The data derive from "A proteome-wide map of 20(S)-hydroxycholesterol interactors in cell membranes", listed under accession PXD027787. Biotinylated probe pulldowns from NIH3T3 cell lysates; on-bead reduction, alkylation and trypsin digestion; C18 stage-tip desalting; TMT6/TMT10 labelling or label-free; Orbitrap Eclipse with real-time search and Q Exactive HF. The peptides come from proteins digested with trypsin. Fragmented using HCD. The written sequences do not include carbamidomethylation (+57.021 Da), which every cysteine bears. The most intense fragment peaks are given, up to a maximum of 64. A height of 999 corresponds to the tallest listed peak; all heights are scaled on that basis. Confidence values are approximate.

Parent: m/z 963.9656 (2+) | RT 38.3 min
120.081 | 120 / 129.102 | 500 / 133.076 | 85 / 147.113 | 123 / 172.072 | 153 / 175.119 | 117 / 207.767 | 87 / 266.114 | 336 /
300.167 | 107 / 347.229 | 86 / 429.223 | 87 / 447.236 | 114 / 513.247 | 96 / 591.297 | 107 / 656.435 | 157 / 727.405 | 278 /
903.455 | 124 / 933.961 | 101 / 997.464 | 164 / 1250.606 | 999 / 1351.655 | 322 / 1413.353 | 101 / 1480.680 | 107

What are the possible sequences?
[Carbamyl]-QKFETPGVMQFSVEEK (confidence 85%)

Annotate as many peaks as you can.
120.081: Imm-F
129.102: y1-18
147.113: y1
172.072: b1
300.167: b2
429.223: b3-18
447.236: b3
513.247: int(PGVMQ)
591.297: y5
997.464: y8
1250.606: y11
1351.655: y12
1480.680: y13

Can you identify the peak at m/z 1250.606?
m/z 1250.606 is y11: the last 11 residues (PGVMQFSVEEK), charge 1+.

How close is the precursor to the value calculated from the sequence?
Calculated m/z 963.9669 implies an error of -1.4 ppm.

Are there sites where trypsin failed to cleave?
1, after K2.